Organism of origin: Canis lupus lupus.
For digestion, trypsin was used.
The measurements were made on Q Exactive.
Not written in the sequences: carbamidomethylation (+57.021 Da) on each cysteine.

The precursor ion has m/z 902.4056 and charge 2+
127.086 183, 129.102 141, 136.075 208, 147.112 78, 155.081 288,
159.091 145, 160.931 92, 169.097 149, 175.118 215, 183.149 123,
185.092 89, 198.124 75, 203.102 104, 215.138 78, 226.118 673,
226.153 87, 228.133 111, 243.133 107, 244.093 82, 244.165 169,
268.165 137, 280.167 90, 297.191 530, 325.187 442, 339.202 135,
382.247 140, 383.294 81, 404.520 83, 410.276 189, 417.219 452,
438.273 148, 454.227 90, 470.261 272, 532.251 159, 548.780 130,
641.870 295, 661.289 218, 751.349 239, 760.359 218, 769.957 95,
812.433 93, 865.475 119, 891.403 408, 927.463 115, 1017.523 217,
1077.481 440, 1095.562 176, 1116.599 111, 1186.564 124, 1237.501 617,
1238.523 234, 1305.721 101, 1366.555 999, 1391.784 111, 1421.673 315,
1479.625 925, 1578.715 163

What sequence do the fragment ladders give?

Charge 2+ and m/z 902.4056 put the neutral mass of the precursor at 1802.797 Da.

The y ladder begins at 19.018 (water plus a proton) and is read from the C-terminus:
y1 175.118: +156.100 = R
y? 417.219: +242.101 = a gap, perhaps N + Q
y? 532.251: +115.032 = D
y? 661.289: +129.038 = E
y? 760.359: +99.070 = V
y? 891.403: +131.044 = M
y? 1077.481: +186.078 = W
y? 1237.501: +160.020 = C(+57.02)
y? 1366.555: +129.054 = E
y? 1479.625: +113.070 = L/I
MH+ - last y ion: 324.18 = residues left unassigned

In the b series, reading runs from the N-terminus and begins at a proton (1.007):
b2 155.081: +154.074 = a gap, perhaps G + P
b3 226.118: +71.037 = A
b4 325.187: +99.069 = V
b5 438.273: +113.086 = L/I

Result: <154.074>AVLECWMVED<242.101>R, incomplete where a mass is shown. Leu and Ile weigh the same, so both are written L.

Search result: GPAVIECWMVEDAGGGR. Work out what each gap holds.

- GP: calculated 154.074, observed 154.074
- AGGG: calculated 242.102, observed 242.101
The whole peptide comes to 1802.808 Da, against 1802.797 measured.

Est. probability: 0.90
What each peak is: [(127.086, "a2"), (155.081, "b2"), (159.091, "immonium W"), (169.097, "int. PA"), (175.118, "y1"), (198.124, "a3"), (215.138, "int. IE-CO"), (226.118, "b3"), (243.133, "int. IE"), (244.093, "int. DAG"), (268.165, "int. PAV"), (297.191, "a4"), (325.187, "b4"), (410.276, "a5"), (417.219, "y5"), (438.273, "b5"), (532.251, "y6"), (661.289, "y7"), (760.359, "y8"), (891.403, "y9"), (1077.481, "y10"), (1237.501, "y11"), (1366.555, "y12"), (1479.625, "y13"), (1578.715, "y14")]